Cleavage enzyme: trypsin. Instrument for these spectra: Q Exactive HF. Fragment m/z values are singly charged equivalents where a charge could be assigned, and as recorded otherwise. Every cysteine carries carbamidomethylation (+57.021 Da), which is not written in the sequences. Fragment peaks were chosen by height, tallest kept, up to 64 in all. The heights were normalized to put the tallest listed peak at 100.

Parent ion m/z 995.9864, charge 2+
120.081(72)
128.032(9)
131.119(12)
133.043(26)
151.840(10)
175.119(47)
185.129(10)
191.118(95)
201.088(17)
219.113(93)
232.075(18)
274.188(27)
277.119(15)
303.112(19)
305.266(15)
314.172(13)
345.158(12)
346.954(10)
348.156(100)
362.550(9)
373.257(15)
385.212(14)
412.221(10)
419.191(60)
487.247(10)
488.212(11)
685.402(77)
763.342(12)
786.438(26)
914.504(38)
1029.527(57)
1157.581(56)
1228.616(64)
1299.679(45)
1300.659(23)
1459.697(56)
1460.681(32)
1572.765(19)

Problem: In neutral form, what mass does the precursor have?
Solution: Result 1989.958 Da; calc: (m/z − 1.00728) × 2.

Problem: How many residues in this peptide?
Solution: 18 residues in total.

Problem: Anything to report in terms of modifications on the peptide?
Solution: No modifications to list.

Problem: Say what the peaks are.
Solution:
- y1 +R, 175.119
- y2 +V, 274.188
- y3 +V, 373.257
- y6 +PSQ, 685.402
- y7 +T, 786.438
- y8 +Q, 914.504
- y9 +D, 1029.527
- y10 +Q, 1157.581
- y11 +A, 1228.616
- y12 +A, 1299.679
- y13 +C, 1459.697
- y14 +L, 1572.765
- b2 +AF, 219.113
- b3 +E, 348.156
- b4 +A, 419.191
- b7 +LCA, 763.342
- a2, 191.118
- internal AL, 185.129
- internal EA, 201.088
- internal CA, 232.075
- internal FE, 277.119
- internal CAA, 303.112
- internal EAL, 314.172
- internal ALC, 345.158
- internal PSQV, 412.221
- immonium F, 120.081
- immonium C(cam), 133.043

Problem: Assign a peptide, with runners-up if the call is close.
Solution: AFEALCAAQDQTPSQVVR
Confidence: firm, 99%

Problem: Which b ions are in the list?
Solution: b2, b3, b4 and b7.

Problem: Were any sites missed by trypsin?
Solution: Zero missed sites.

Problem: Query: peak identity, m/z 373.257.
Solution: The identity of the m/z 373.257 peak is y3: the last 3 residues (VVR), charge 1+.